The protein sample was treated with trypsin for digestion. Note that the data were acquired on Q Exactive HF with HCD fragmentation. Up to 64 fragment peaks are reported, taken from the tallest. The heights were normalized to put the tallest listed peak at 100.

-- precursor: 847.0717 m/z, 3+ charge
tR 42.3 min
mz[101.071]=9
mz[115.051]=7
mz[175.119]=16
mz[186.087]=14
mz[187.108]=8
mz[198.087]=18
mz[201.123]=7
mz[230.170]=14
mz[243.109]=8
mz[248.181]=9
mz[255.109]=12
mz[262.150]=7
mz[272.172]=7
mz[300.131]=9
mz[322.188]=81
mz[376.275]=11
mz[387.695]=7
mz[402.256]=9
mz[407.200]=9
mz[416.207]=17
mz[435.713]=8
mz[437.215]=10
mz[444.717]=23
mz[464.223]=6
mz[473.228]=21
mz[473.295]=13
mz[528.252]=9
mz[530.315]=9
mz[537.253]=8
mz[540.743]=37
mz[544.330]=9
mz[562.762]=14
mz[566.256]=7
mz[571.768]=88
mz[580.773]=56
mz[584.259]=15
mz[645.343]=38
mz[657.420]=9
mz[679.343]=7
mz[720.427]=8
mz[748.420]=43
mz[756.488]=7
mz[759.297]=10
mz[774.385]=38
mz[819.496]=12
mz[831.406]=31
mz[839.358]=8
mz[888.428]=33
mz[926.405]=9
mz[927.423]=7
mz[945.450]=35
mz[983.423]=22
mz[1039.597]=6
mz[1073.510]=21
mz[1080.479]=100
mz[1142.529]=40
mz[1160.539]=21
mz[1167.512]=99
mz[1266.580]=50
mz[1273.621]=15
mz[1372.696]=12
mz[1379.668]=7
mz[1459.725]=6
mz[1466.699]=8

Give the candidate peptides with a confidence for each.
[TMT6plex]-TAAGDEGGGQSLVSPGSC[Carbamidomethyl]LEDFR
Assignment confidence: confident
Alternatives: none close

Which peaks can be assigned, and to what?
101.071 is immonium Q, 115.051 is internal-GG, 175.119 is y1, 186.087 is internal-GQ, 187.108 is internal-VS, 201.123 is internal-SL, 230.170 is cleaved tag, 243.109 is internal-GGQ, 300.131 is internal-GGGQ, 322.188 is y2, 402.256 is b2, 437.215 is y3, 473.295 is b3, 530.315 is b4, 540.743 is y9^2, 566.256 is y4, 584.259 is y10^2, 645.343 is b5, 679.343 is y5, 774.385 is b6, 831.406 is b7, 888.428 is b8, 926.405 is y7, 945.450 is b9, 983.423 is y8, 1073.510 is b10, 1080.479 is y9, 1142.529 is b11-H2O, 1160.539 is b11, 1167.512 is y10, 1266.580 is y11, 1273.621 is b12, 1372.696 is b13, 1379.668 is y12, 1459.725 is b14, 1466.699 is y13